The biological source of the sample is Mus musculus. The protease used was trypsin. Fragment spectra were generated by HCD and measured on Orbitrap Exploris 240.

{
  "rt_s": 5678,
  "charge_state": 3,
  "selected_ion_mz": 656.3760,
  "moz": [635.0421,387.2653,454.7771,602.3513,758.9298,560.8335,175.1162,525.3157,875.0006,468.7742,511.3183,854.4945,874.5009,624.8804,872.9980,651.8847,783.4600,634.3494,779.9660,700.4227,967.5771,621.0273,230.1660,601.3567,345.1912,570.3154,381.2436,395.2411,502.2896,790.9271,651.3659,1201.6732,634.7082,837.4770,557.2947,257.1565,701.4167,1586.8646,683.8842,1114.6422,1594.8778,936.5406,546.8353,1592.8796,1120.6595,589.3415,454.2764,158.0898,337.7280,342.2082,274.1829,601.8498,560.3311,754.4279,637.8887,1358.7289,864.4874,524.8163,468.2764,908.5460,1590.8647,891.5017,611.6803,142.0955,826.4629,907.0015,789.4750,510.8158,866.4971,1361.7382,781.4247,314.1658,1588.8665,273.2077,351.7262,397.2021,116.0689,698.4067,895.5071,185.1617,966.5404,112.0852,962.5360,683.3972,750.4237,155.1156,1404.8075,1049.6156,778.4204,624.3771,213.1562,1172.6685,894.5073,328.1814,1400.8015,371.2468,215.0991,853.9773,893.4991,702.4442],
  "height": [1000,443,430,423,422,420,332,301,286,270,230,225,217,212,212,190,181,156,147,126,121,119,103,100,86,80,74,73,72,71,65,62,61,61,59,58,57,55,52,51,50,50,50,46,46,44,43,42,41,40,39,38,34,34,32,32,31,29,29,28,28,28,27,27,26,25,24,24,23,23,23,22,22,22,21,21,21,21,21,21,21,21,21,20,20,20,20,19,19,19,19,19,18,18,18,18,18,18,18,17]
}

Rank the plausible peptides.
1. [TMT6plex]-DK[TMT6plex]SFLAM[Oxidation]VVDIVR, 99%

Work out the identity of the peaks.
R-NH3 immonium	112.0852
y1-NH3	158.0898
y1	175.1162
whole tag	230.1660
y2-NH3	257.1565
y2	274.1829
internal-VVD	314.1658
internal-VDI	328.1814
b1	345.1912
b2++	351.7262
y3	387.2653
b3++	395.2411
b4++	468.7742
y4	502.2896
b5++	525.3157
b6++	560.8335
y5	601.3567
b7++	634.3494
prec-CH4SO+++	635.0421
y6-NH3	683.3972
b8++	683.8842
y6	700.4227
b2	702.4442
y7-CH4SO	783.4600
b3	789.4750
b10++	790.9271
y8-CH4SO	854.4945
a4	908.5460
b4	936.5406
y9-CH4SO	967.5771
b5	1049.6156
y10-CH4SO	1114.6422
b6	1120.6595
y11-CH4SO	1201.6732

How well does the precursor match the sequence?
Theory gives m/z 656.3848; the error is then -13.5 ppm.

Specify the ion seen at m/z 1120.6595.
It is b6 at m/z 1120.6595: the first 6 residues (DKSFLA), charge 1+.

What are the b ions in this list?
b1, b2, b3, b4, b5, b6, b7, b8 and b10.